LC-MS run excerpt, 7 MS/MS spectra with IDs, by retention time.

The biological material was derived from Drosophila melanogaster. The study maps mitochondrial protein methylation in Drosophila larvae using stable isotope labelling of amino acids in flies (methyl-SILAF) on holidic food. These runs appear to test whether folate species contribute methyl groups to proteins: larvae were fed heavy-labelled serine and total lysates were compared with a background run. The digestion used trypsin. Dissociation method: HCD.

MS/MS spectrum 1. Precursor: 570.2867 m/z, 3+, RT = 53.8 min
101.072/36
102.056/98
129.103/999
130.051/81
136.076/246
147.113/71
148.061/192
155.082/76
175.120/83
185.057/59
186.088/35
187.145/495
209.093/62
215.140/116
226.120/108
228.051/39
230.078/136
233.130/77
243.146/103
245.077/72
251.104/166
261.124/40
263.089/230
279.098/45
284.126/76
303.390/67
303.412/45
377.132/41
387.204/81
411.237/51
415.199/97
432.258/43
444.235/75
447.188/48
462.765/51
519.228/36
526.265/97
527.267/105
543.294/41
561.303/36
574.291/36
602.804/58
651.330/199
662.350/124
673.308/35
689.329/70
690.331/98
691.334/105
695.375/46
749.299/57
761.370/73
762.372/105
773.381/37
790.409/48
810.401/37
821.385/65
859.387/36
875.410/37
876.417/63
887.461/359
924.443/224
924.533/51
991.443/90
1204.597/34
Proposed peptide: DYKPGPYPQTEKER isolated at M+1 99%
Modifications: none
Bonds covered: 10 of 13
Explained peaks: Q immonium at 101.072, E immonium at 102.056, Y immonium at 136.076, y1+ at 175.120, a2+ at 251.104, b2+ at 279.098, internal-PGPY at 415.199, y3+ at 432.258, y7++ at 444.235, y4-H2O+ at 543.294, y4+ at 561.303, y9++ at 574.291, y10++ at 602.804, y11++ at 651.330, y5+ at 662.350, y6-NH3+ at 773.381, y6+ at 790.409, b7+ at 821.385, y7+ at 887.461, y10+ at 1204.597

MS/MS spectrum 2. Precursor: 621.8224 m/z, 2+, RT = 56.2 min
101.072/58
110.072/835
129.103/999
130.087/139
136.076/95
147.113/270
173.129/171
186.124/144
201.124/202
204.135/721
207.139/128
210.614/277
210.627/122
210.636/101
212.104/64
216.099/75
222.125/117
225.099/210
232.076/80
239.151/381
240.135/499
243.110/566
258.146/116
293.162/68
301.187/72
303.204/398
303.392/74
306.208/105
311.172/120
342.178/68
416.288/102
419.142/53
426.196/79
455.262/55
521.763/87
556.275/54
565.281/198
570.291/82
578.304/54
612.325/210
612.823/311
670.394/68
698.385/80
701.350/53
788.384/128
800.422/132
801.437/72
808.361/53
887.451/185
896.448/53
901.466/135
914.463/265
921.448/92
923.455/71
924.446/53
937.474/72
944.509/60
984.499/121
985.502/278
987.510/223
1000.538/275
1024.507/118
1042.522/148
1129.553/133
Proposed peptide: ISGASEKDIVHS 99%
Modifications: none
Error: +4.1 ppm
Bonds covered: 9 of 11
Protein match: Glutamate dehydrogenase, mitochondrial (Gdh, P54385)
Position in protein: 502-513
Explained peaks: H immonium at 110.072, a2+ at 173.129, b2+ at 201.124, internal-SGA at 216.099, y2-H2O+ at 225.099, b3-H2O+ at 240.135, y2+ at 243.110, b3+ at 258.146, b4-H2O+ at 311.172, y3+ at 342.178, y4+ at 455.262, y10++ at 521.763, y11-H2O++ at 556.275, y11++ at 565.281, y5+ at 570.291, prec-H2O++ at 612.823, y6+ at 698.385, b8+ at 788.384, y8-H2O+ at 896.448, b9+ at 901.466, y8+ at 914.463, y9+ at 985.502, b10+ at 1000.538, y10-H2O+ at 1024.507, y10+ at 1042.522, y11+ at 1129.553

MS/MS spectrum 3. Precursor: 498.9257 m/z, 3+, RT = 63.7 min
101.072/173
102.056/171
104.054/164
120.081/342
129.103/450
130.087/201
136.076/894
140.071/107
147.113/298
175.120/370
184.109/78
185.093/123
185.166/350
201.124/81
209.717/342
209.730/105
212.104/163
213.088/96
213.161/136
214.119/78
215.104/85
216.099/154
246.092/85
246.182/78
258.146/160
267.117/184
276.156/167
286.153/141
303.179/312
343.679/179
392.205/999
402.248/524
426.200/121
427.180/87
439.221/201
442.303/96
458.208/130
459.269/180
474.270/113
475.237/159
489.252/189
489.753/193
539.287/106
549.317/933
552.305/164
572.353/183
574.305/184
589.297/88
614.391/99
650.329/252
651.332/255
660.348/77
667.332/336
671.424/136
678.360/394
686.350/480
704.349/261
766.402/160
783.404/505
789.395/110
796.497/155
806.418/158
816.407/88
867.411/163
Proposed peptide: KMSQVNQEFVQR isolated at M+1 99%
Modifications: none
Bonds covered: 8 of 11
Protein match: Probable cytochrome P450 12a4, mitochondrial (Cyp12a4, Q9VE00)
Position in protein: 177-188
Explained peaks: Q immonium at 101.072, E immonium at 102.056, M immonium at 104.054, F immonium at 120.081, y1+ at 175.120, y2-NH3+ at 286.153, y2+ at 303.179, y3+ at 402.248, b4-NH3+ at 458.208, b4+ at 475.237, y4+ at 549.317, b5+ at 574.305, y5-H2O+ at 660.348, y5+ at 678.360, y6-NH3+ at 789.395, y6+ at 806.418, b7+ at 816.407

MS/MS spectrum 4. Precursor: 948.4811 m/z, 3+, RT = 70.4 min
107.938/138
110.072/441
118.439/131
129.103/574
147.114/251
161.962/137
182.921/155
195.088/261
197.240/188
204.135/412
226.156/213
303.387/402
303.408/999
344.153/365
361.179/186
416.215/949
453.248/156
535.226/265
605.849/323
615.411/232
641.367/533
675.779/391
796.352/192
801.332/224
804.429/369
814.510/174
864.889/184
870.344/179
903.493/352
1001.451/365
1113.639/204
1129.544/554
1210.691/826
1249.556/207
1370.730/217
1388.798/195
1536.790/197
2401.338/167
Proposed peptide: HGPQDHESLKPASSC[Carbamidomethyl]PPIVYPKPDGK isolated at M+2 99%
Modifications: carbamidomethylation on C15
Bonds covered: 14 of 25
Protein match: Electron transfer flavoprotein-ubiquinone oxidoreductase (Etf-QO, Q7JWF1)
Position in protein: 475-500
Explained peaks: H immonium at 110.072, y1-H2O+ at 129.103, y1+ at 147.114, b2+ at 195.088, y2+ at 204.135, internal-KP at 226.156, y4+ at 416.215, b5+ at 535.226, y11++ at 605.849, y6+ at 641.367, b7+ at 801.332, y7+ at 804.429, b16++ at 864.889, b8-H2O+ at 870.344, y8+ at 903.493, b9+ at 1001.451, y10+ at 1113.639, b10+ at 1129.544, y11+ at 1210.691, y12+ at 1370.730

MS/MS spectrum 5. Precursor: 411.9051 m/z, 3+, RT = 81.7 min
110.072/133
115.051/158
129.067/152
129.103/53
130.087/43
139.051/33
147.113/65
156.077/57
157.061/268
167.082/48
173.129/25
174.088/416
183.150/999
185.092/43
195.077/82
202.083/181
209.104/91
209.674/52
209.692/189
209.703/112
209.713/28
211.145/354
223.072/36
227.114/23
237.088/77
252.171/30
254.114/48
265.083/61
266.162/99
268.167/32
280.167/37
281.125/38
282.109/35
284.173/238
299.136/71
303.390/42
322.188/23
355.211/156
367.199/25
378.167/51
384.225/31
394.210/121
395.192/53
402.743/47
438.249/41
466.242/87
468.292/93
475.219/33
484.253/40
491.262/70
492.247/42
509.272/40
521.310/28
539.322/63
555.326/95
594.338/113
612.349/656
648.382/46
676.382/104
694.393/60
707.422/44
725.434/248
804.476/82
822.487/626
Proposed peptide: NSPIPLGSLAHK 99%
Modifications: none
Error: +4.7 ppm
Bonds covered: 10 of 11
Explained peaks: H immonium at 110.072, y1-H2O+ at 129.103, y1-NH3+ at 130.087, y1+ at 147.113, internal-SP-H2O at 167.082, a2+ at 174.088, internal-PI-CO at 183.150, internal-SP at 185.092, b2+ at 202.083, internal-AH at 209.104, internal-PI at 211.145, y2-H2O+ at 266.162, internal-PLG at 268.167, b3-H2O+ at 281.125, b3-NH3+ at 282.109, y2+ at 284.173, b3+ at 299.136, internal-LAH at 322.188, y3+ at 355.211, b4-H2O+ at 394.210, b4-NH3+ at 395.192, y8-H2O++ at 402.743, y4+ at 468.292, b5-H2O+ at 491.262, b5-NH3+ at 492.247, b5+ at 509.272, internal-PLGSLA at 539.322, y5+ at 555.326, y6-H2O+ at 594.338, y6+ at 612.349, y7-H2O+ at 707.422, y7+ at 725.434, y8-H2O+ at 804.476, y8+ at 822.487

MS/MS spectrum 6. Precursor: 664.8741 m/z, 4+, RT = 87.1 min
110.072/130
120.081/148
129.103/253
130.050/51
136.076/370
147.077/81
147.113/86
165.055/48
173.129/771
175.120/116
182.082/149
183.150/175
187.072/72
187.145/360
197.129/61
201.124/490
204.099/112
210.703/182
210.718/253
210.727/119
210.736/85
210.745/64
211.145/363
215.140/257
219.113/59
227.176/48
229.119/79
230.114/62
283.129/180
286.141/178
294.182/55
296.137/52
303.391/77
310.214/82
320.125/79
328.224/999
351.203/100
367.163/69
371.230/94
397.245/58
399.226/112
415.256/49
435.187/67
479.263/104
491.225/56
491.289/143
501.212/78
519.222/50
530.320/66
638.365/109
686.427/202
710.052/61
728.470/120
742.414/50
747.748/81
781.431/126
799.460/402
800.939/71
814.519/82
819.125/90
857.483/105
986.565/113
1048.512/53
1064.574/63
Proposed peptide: SIITLDGNKLTQEQKGDKPTTIVR isolated at M+1 85%
Modifications: none
Bonds covered: 10 of 23
Protein match: Fatty acid-binding protein, muscle (fabp, Q8INK3)
Position in protein: 82-105
Explained peaks: a2+ at 173.129, y1+ at 175.120, b2+ at 201.124, internal-LDG at 286.141, internal-IIT-H2O at 310.214, internal-IIT at 328.224, b4-H2O+ at 397.245, b4+ at 415.256, y6+ at 686.427, y19+++ at 710.052, y20+++ at 747.748, y21+++ at 781.431, y14++ at 800.939, y7+ at 814.519, y22+++ at 819.125, y15++ at 857.483, y9+ at 986.565, y19++ at 1064.574

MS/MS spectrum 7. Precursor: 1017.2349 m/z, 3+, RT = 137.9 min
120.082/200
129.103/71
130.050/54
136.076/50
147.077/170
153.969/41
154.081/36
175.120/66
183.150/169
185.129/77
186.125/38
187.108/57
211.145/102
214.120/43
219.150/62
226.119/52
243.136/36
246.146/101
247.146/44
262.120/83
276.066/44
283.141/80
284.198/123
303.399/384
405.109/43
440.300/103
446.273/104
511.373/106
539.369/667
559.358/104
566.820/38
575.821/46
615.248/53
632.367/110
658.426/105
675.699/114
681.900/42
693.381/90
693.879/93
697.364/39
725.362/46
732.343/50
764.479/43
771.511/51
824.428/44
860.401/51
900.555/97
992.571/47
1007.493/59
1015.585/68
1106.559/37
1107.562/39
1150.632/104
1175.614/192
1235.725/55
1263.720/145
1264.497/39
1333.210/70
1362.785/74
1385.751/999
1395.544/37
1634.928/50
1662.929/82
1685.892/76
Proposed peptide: RLAVVPQGGNTGLVGGSVPIC[Carbamidomethyl]DEIVLSLAR isolated at M+2 99%
Modifications: carbamidomethylation on C21
Bonds covered: 16 of 29
Explained peaks: y1+ at 175.120, internal-PI-CO at 183.150, internal-LA at 185.129, internal-SV at 187.108, internal-PI at 211.145, internal-VGG at 214.120, internal-PQ at 226.119, internal-EI at 243.136, internal-C[Carbamidomethyl]D at 276.066, internal-PQG at 283.141, internal-LAV at 284.198, internal-C[Carbamidomethyl]DE at 405.109, b4+ at 440.300, y4+ at 446.273, a5+ at 511.373, b5+ at 539.369, y5+ at 559.358, b12-H2O++ at 566.820, b12++ at 575.821, internal-PIC[Carbamidomethyl]DE at 615.248, b13++ at 632.367, y6+ at 658.426, b14++ at 681.900, y12++ at 693.381, y12++ isotope at 693.879, b7+ at 764.479, y7+ at 771.511, y8+ at 900.555, b10+ at 992.571, y9+ at 1015.585, b12+ at 1150.632, y10+ at 1175.614, a13+ at 1235.725, b13+ at 1263.720, b14+ at 1362.785, y12+ at 1385.751, b18+ at 1662.929, y16+ at 1685.892